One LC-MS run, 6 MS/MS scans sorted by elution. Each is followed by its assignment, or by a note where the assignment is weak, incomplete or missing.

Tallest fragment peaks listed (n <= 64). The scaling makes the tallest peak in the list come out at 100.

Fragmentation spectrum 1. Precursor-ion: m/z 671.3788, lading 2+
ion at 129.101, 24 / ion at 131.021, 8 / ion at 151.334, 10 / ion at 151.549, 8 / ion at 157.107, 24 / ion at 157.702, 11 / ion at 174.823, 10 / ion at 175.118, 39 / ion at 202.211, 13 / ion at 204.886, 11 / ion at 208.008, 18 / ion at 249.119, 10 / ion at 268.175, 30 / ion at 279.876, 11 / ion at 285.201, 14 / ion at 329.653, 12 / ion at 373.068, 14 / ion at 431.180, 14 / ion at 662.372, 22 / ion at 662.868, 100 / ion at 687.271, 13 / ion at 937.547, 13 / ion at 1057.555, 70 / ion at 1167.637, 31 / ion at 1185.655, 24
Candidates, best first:
1) RKPGQSAIVTQ(deam)R: 80%
Fragment matches:
ion at 129.101, 24 "unassigned" / ion at 131.021, 8 "unassigned" / ion at 151.334, 10 "unassigned" / ion at 151.549, 8 "unassigned" / ion at 157.107, 24 "y1-H2O" / ion at 157.702, 11 "unassigned" / ion at 174.823, 10 "unassigned" / ion at 175.118, 39 "y1" / ion at 202.211, 13 "unassigned" / ion at 204.886, 11 "unassigned" / ion at 208.008, 18 "unassigned" / ion at 249.119, 10 "unassigned" / ion at 268.175, 30 "b2-NH3" / ion at 279.876, 11 "unassigned" / ion at 285.201, 14 "b2" / ion at 329.653, 12 "unassigned" / ion at 373.068, 14 "unassigned" / ion at 431.180, 14 "unassigned" / ion at 662.372, 22 "prec-H2O^2+" / ion at 662.868, 100 "prec-NH3^2+" / ion at 687.271, 13 "unassigned" / ion at 937.547, 13 "b9" / ion at 1057.555, 70 "y10" / ion at 1167.637, 31 "b11" / ion at 1185.655, 24 "y11"

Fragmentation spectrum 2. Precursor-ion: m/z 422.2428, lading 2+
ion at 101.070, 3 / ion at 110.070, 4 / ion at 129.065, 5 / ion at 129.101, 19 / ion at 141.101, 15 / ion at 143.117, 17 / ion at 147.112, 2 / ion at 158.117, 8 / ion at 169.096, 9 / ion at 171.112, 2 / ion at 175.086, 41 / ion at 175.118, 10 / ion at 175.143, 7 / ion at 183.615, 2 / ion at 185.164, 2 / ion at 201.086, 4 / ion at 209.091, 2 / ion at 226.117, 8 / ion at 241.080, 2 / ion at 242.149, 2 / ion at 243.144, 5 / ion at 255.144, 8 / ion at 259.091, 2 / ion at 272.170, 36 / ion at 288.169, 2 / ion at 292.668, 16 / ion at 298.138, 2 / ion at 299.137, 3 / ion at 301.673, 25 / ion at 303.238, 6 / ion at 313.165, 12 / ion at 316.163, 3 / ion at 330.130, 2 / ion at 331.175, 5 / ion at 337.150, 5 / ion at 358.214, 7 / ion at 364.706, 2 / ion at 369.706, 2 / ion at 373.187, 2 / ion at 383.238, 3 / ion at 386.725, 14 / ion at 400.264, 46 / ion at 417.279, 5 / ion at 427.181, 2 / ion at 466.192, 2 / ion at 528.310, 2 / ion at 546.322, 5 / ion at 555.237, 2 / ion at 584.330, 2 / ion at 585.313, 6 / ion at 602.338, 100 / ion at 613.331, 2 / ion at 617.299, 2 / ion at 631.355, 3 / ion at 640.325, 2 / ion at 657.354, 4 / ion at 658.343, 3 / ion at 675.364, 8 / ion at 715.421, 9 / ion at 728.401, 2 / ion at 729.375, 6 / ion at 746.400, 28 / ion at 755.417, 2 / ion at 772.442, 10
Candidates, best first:
1) AGIW(ox)KPR: 75%
Fragment matches:
ion at 101.070, 3 "a2" / ion at 110.070, 4 "unassigned" / ion at 129.065, 5 "b2" / ion at 129.101, 19 "unassigned" / ion at 141.101, 15 "unassigned" / ion at 143.117, 17 "internal GI-CO" / ion at 147.112, 2 "unassigned" / ion at 158.117, 8 "unassigned" / ion at 169.096, 9 "unassigned" / ion at 171.112, 2 "internal GI" / ion at 175.086, 41 "unassigned" / ion at 175.118, 10 "y1" / ion at 175.143, 7 "unassigned" / ion at 183.615, 2 "unassigned" / ion at 185.164, 2 "unassigned" / ion at 201.086, 4 "unassigned" / ion at 209.091, 2 "unassigned" / ion at 226.117, 8 "unassigned" / ion at 241.080, 2 "unassigned" / ion at 242.149, 2 "b3" / ion at 243.144, 5 "unassigned" / ion at 255.144, 8 "y2-NH3" / ion at 259.091, 2 "unassigned" / ion at 272.170, 36 "y2" / ion at 288.169, 2 "internal IW(ox)-CO" / ion at 292.668, 16 "unassigned" / ion at 298.138, 2 "unassigned" / ion at 299.137, 3 "unassigned" / ion at 301.673, 25 "y4^2+" / ion at 303.238, 6 "unassigned" / ion at 313.165, 12 "unassigned" / ion at 316.163, 3 "internal IW(ox)" / ion at 330.130, 2 "unassigned" / ion at 331.175, 5 "internal W(ox)K" / ion at 337.150, 5 "unassigned" / ion at 358.214, 7 "y5^2+" / ion at 364.706, 2 "unassigned" / ion at 369.706, 2 "unassigned" / ion at 373.187, 2 "internal GIW(ox)" / ion at 383.238, 3 "y3-NH3" / ion at 386.725, 14 "y6^2+" / ion at 400.264, 46 "y3" / ion at 417.279, 5 "unassigned" / ion at 427.181, 2 "unassigned" / ion at 466.192, 2 "unassigned" / ion at 528.310, 2 "unassigned" / ion at 546.322, 5 "unassigned" / ion at 555.237, 2 "unassigned" / ion at 584.330, 2 "y4-H2O" / ion at 585.313, 6 "y4-NH3" / ion at 602.338, 100 "y4" / ion at 613.331, 2 "unassigned" / ion at 617.299, 2 "unassigned" / ion at 631.355, 3 "unassigned" / ion at 640.325, 2 "unassigned" / ion at 657.354, 4 "unassigned" / ion at 658.343, 3 "unassigned" / ion at 675.364, 8 "unassigned" / ion at 715.421, 9 "y5" / ion at 728.401, 2 "unassigned" / ion at 729.375, 6 "unassigned" / ion at 746.400, 28 "unassigned" / ion at 755.417, 2 "y6-NH3" / ion at 772.442, 10 "y6"

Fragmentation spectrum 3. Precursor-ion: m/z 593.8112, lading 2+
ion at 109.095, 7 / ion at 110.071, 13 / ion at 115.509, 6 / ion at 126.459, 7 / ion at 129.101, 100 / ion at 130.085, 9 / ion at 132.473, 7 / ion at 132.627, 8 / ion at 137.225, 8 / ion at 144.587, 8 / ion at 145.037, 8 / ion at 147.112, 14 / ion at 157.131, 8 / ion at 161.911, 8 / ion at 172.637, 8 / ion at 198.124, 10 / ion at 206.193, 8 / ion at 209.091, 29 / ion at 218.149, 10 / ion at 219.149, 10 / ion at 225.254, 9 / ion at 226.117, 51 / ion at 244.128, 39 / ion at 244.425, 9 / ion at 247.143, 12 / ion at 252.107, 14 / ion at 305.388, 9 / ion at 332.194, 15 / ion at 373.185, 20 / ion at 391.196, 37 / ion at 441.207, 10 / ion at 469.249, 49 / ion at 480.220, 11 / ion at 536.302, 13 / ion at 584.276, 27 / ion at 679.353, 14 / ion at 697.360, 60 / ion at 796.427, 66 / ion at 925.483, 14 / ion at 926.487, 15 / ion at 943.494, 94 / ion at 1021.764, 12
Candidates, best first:
1) DKFVLN(deam)HNAK: 99%
Fragment matches:
ion at 109.095, 7 "unassigned" / ion at 110.071, 13 "Imm-H" / ion at 115.509, 6 "unassigned" / ion at 126.459, 7 "unassigned" / ion at 129.101, 100 "y1-H2O" / ion at 130.085, 9 "y1-NH3" / ion at 132.473, 7 "unassigned" / ion at 132.627, 8 "unassigned" / ion at 137.225, 8 "unassigned" / ion at 144.587, 8 "unassigned" / ion at 145.037, 8 "unassigned" / ion at 147.112, 14 "y1" / ion at 157.131, 8 "unassigned" / ion at 161.911, 8 "unassigned" / ion at 172.637, 8 "unassigned" / ion at 198.124, 10 "unassigned" / ion at 206.193, 8 "unassigned" / ion at 209.091, 29 "unassigned" / ion at 218.149, 10 "y2" / ion at 219.149, 10 "internal FV-CO" / ion at 225.254, 9 "unassigned" / ion at 226.117, 51 "b2-H2O" / ion at 244.128, 39 "b2" / ion at 244.425, 9 "unassigned" / ion at 247.143, 12 "internal FV" / ion at 252.107, 14 "internal HN" / ion at 305.388, 9 "unassigned" / ion at 332.194, 15 "y3" / ion at 373.185, 20 "b3-H2O" / ion at 391.196, 37 "b3" / ion at 441.207, 10 "unassigned" / ion at 469.249, 49 "y4" / ion at 480.220, 11 "internal LN(deam)HN" / ion at 536.302, 13 "y9^2+" / ion at 584.276, 27 "y5" / ion at 679.353, 14 "unassigned" / ion at 697.360, 60 "y6" / ion at 796.427, 66 "y7" / ion at 925.483, 14 "unassigned" / ion at 926.487, 15 "unassigned" / ion at 943.494, 94 "y8" / ion at 1021.764, 12 "unassigned"

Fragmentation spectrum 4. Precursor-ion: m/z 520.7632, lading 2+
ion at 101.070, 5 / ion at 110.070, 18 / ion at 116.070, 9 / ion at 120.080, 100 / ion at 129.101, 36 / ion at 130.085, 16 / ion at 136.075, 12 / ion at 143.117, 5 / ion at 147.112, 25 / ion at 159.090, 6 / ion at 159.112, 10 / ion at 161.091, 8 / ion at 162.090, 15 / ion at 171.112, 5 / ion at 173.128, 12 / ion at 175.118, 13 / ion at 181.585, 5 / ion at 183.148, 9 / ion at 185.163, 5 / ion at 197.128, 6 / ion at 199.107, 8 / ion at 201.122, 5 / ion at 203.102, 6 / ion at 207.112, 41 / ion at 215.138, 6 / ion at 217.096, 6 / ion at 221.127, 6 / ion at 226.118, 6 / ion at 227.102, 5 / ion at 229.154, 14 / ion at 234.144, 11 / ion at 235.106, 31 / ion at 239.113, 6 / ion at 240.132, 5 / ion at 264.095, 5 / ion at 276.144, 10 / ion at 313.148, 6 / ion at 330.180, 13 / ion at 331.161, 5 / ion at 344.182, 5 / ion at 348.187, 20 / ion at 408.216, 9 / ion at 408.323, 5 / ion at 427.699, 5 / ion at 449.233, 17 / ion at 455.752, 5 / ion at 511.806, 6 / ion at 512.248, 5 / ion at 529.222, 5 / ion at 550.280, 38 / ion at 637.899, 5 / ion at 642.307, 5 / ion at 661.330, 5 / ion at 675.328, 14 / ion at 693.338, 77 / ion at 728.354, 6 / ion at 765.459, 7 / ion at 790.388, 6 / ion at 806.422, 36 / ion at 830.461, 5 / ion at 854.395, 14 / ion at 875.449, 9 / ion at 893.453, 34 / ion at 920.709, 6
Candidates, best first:
1) FSIE(me)TTNSK: 90%
Fragment matches:
ion at 101.070, 5 "unassigned" / ion at 110.070, 18 "unassigned" / ion at 116.070, 9 "unassigned" / ion at 120.080, 100 "Imm-F" / ion at 129.101, 36 "y1-H2O" / ion at 130.085, 16 "y1-NH3" / ion at 136.075, 12 "unassigned" / ion at 143.117, 5 "unassigned" / ion at 147.112, 25 "y1" / ion at 159.090, 6 "unassigned" / ion at 159.112, 10 "unassigned" / ion at 161.091, 8 "unassigned" / ion at 162.090, 15 "unassigned" / ion at 171.112, 5 "unassigned" / ion at 173.128, 12 "internal SI-CO" / ion at 175.118, 13 "unassigned" / ion at 181.585, 5 "unassigned" / ion at 183.148, 9 "unassigned" / ion at 185.163, 5 "unassigned" / ion at 197.128, 6 "unassigned" / ion at 199.107, 8 "unassigned" / ion at 201.122, 5 "internal SI" / ion at 203.102, 6 "internal TT" / ion at 207.112, 41 "a2" / ion at 215.138, 6 "unassigned" / ion at 217.096, 6 "b2-H2O" / ion at 221.127, 6 "unassigned" / ion at 226.118, 6 "unassigned" / ion at 227.102, 5 "unassigned" / ion at 229.154, 14 "unassigned" / ion at 234.144, 11 "y2" / ion at 235.106, 31 "b2" / ion at 239.113, 6 "unassigned" / ion at 240.132, 5 "unassigned" / ion at 264.095, 5 "unassigned" / ion at 276.144, 10 "unassigned" / ion at 313.148, 6 "unassigned" / ion at 330.180, 13 "b3-H2O" / ion at 331.161, 5 "y3-NH3" / ion at 344.182, 5 "internal SIE(me)" / ion at 348.187, 20 "b3" / ion at 408.216, 9 "unassigned" / ion at 408.323, 5 "unassigned" / ion at 427.699, 5 "unassigned" / ion at 449.233, 17 "y4" / ion at 455.752, 5 "unassigned" / ion at 511.806, 6 "unassigned" / ion at 512.248, 5 "prec-NH3^2+" / ion at 529.222, 5 "unassigned" / ion at 550.280, 38 "y5" / ion at 637.899, 5 "unassigned" / ion at 642.307, 5 "unassigned" / ion at 661.330, 5 "unassigned" / ion at 675.328, 14 "b6-H2O" / ion at 693.338, 77 "b6" / ion at 728.354, 6 "unassigned" / ion at 765.459, 7 "unassigned" / ion at 790.388, 6 "unassigned" / ion at 806.422, 36 "y7" / ion at 830.461, 5 "unassigned" / ion at 854.395, 14 "unassigned" / ion at 875.449, 9 "y8-H2O" / ion at 893.453, 34 "y8" / ion at 920.709, 6 "unassigned"

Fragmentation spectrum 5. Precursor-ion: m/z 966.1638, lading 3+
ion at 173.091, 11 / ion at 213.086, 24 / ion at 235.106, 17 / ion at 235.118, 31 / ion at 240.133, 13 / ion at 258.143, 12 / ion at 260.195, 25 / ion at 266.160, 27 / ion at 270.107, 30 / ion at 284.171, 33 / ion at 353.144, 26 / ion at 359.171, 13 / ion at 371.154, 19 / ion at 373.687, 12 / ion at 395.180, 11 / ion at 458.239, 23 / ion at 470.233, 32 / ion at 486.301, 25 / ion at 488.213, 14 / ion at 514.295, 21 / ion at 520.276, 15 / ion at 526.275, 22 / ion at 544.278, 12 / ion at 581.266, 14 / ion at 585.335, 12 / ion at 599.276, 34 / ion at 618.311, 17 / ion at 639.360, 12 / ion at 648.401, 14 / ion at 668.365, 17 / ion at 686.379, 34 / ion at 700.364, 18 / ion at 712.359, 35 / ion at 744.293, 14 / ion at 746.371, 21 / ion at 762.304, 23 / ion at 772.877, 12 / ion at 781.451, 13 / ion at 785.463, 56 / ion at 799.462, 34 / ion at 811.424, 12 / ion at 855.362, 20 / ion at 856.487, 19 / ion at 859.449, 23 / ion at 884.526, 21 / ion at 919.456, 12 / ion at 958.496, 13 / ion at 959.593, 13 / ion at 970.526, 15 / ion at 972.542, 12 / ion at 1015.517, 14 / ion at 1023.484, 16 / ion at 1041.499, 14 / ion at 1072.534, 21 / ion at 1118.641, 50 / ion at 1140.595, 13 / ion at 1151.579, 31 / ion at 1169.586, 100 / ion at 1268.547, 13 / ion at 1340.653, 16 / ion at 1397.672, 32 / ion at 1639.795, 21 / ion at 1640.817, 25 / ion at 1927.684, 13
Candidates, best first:
1) KGSQIATLGNSTVN(deam)GDYAPHVHFQIIK: 90%
Fragment matches:
ion at 173.091, 11 "unassigned" / ion at 213.086, 24 "unassigned" / ion at 235.106, 17 "unassigned" / ion at 235.118, 31 "unassigned" / ion at 240.133, 13 "unassigned" / ion at 258.143, 12 "unassigned" / ion at 260.195, 25 "y2" / ion at 266.160, 27 "unassigned" / ion at 270.107, 30 "unassigned" / ion at 284.171, 33 "unassigned" / ion at 353.144, 26 "unassigned" / ion at 359.171, 13 "unassigned" / ion at 371.154, 19 "unassigned" / ion at 373.687, 12 "unassigned" / ion at 395.180, 11 "unassigned" / ion at 458.239, 23 "unassigned" / ion at 470.233, 32 "unassigned" / ion at 486.301, 25 "a5" / ion at 488.213, 14 "unassigned" / ion at 514.295, 21 "b5" / ion at 520.276, 15 "b11-H2O^2+" / ion at 526.275, 22 "internal HFQI" / ion at 544.278, 12 "unassigned" / ion at 581.266, 14 "unassigned" / ion at 585.335, 12 "b6" / ion at 599.276, 34 "unassigned" / ion at 618.311, 17 "internal PHVHF" / ion at 639.360, 12 "unassigned" / ion at 648.401, 14 "y5" / ion at 668.365, 17 "b7-H2O" / ion at 686.379, 34 "b7" / ion at 700.364, 18 "unassigned" / ion at 712.359, 35 "unassigned" / ion at 744.293, 14 "unassigned" / ion at 746.371, 21 "internal PHVHFQ" / ion at 762.304, 23 "unassigned" / ion at 772.877, 12 "b16^2+" / ion at 781.451, 13 "b8-H2O" / ion at 785.463, 56 "y6" / ion at 799.462, 34 "b8" / ion at 811.424, 12 "unassigned" / ion at 855.362, 20 "unassigned" / ion at 856.487, 19 "b9" / ion at 859.449, 23 "unassigned" / ion at 884.526, 21 "y7" / ion at 919.456, 12 "unassigned" / ion at 958.496, 13 "unassigned" / ion at 959.593, 13 "unassigned" / ion at 970.526, 15 "b10" / ion at 972.542, 12 "unassigned" / ion at 1015.517, 14 "unassigned" / ion at 1023.484, 16 "unassigned" / ion at 1041.499, 14 "unassigned" / ion at 1072.534, 21 "unassigned" / ion at 1118.641, 50 "y9" / ion at 1140.595, 13 "b12-H2O" / ion at 1151.579, 31 "unassigned" / ion at 1169.586, 100 "unassigned" / ion at 1268.547, 13 "unassigned" / ion at 1340.653, 16 "unassigned" / ion at 1397.672, 32 "unassigned" / ion at 1639.795, 21 "unassigned" / ion at 1640.817, 25 "unassigned" / ion at 1927.684, 13 "unassigned"

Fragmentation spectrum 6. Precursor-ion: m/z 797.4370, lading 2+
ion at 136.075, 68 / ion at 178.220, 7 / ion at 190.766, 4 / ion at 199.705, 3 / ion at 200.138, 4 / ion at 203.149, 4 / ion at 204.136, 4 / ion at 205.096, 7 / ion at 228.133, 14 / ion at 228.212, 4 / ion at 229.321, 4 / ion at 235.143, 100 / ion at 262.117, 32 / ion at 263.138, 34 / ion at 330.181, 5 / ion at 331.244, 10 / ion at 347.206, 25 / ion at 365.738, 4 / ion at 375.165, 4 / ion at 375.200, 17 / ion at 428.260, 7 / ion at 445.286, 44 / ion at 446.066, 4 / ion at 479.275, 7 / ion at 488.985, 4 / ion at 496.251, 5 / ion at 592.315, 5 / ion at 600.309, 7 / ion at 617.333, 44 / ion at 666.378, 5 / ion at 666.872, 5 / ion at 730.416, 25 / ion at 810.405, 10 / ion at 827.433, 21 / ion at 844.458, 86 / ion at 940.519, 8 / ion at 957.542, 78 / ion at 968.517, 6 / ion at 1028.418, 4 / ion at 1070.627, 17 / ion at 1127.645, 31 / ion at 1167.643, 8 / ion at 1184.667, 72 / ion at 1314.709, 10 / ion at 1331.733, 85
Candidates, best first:
1) YVFGGLINLGDNKR(me2): 80%
2) YVFGGLINLGDNK(me2)R: 5%
Too few site-determining ions to place the modification firmly.
Fragment matches under the best match:
ion at 136.075, 68 "Imm-Y" / ion at 178.220, 7 "unassigned" / ion at 190.766, 4 "unassigned" / ion at 199.705, 3 "unassigned" / ion at 200.138, 4 "internal IN-CO" / ion at 203.149, 4 "y1" / ion at 204.136, 4 "unassigned" / ion at 205.096, 7 "internal FG" / ion at 228.133, 14 "internal IN" / ion at 228.212, 4 "unassigned" / ion at 229.321, 4 "unassigned" / ion at 235.143, 100 "a2" / ion at 262.117, 32 "internal FGG" / ion at 263.138, 34 "b2" / ion at 330.181, 5 "unassigned" / ion at 331.244, 10 "y2" / ion at 347.206, 25 "unassigned" / ion at 365.738, 4 "unassigned" / ion at 375.165, 4 "unassigned" / ion at 375.200, 17 "internal FGGL" / ion at 428.260, 7 "y3-NH3" / ion at 445.286, 44 "y3" / ion at 446.066, 4 "unassigned" / ion at 479.275, 7 "y8^2+" / ion at 488.985, 4 "unassigned" / ion at 496.251, 5 "unassigned" / ion at 592.315, 5 "unassigned" / ion at 600.309, 7 "y5-NH3" / ion at 617.333, 44 "y5" / ion at 666.378, 5 "unassigned" / ion at 666.872, 5 "unassigned" / ion at 730.416, 25 "y6" / ion at 810.405, 10 "unassigned" / ion at 827.433, 21 "y7-NH3" / ion at 844.458, 86 "y7" / ion at 940.519, 8 "y8-NH3" / ion at 957.542, 78 "y8" / ion at 968.517, 6 "unassigned" / ion at 1028.418, 4 "unassigned" / ion at 1070.627, 17 "y9" / ion at 1127.645, 31 "y10" / ion at 1167.643, 8 "y11-NH3" / ion at 1184.667, 72 "y11" / ion at 1314.709, 10 "y12-NH3" / ion at 1331.733, 85 "y12"

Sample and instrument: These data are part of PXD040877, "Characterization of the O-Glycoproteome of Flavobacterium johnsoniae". Sample species: Flavobacterium johnsoniae UW101. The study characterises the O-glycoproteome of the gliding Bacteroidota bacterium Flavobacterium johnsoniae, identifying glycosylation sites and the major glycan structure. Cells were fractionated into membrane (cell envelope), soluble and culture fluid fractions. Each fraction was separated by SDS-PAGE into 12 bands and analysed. Experimental condition: strain: UW101; material: soluble fraction; extract: SDS-PAGE gel bands, trypsin digest. The digest was prepared with trypsin. MS/MS acquired on Orbitrap Fusion Lumos.